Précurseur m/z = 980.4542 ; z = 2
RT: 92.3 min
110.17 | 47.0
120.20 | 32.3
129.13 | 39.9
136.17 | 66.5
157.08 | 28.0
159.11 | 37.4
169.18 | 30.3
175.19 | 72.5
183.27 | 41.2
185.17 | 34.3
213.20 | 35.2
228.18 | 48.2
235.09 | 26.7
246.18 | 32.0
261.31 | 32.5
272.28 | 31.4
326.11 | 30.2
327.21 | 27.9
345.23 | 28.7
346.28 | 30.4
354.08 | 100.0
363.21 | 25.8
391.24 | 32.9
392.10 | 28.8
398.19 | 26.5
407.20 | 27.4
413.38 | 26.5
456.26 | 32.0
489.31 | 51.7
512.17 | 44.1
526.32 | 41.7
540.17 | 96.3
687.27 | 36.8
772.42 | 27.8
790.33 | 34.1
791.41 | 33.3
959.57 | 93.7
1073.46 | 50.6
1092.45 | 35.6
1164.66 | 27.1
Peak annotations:
175.19 → y1 +R
345.23 → y3 +GL
959.57 → y9
1073.46 → y10 +N
354.08 → b3 +(-17.03)-QNQ
540.17 → b4 +W
687.27 → b5 +F
157.08 → y1-H2O
326.11 → a3
512.17 → a4
120.20 → immonium F
159.11 → immonium W
Plausible peptides:
1. (-17.03)-QNQWFAENPGMSELGLR [0.90]
Elemental formula: C86H126N24O27S; Calculated mass: 1958.8945 Da; Error: -0.3 ppm; Cleavages seen: 7 of 16; Measured neutral mass: 1958.894 Da; Order not shown by the fragments: Q1-Q3, A6-E7, P9-L14, G15-L16

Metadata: Cells pelleted, boiled in SDS buffer, separated on 12% SDS-PAGE, each lane cut into six slices, reduced (TCEP), alkylated (iodoacetamide), trypsin digested in gel; HPLC-ESI-MS/MS on Orbitrap Fusion Lumos. Conditions of this sample: organism: Salmonella enterica serovar Typhimurium; material: cells; medium: M9CA medium with glucose. The digesting enzyme was trypsin. Spectra from Orbitrap Fusion Lumos. Fragment tolerance: 0.5 m/z.